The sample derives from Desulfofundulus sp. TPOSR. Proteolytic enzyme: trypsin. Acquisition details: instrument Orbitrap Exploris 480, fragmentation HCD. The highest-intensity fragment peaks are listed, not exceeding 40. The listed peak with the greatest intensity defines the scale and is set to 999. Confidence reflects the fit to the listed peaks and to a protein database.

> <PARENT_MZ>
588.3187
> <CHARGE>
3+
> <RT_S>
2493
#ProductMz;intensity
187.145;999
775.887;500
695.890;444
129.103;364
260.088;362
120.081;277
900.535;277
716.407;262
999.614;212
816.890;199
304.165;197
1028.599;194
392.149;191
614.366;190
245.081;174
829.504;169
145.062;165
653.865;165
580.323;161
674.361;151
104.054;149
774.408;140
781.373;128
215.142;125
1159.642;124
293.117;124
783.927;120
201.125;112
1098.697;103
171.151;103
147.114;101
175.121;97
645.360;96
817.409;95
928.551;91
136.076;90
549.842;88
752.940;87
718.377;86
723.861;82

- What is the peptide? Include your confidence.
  {"SGDIYEVAEVVRNLAK": "99%"}

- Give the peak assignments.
  695.890 y12 2+
129.103 y1-H2O
260.088 b3
999.614 y9
614.366 y11 2+
145.062 b2
201.125 y2-NH3
147.114 y1
928.551 y8
136.076 immonium Y
549.842 y10 2+

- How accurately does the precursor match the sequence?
  +4.6 ppm, based on a calculated m/z of 588.3160.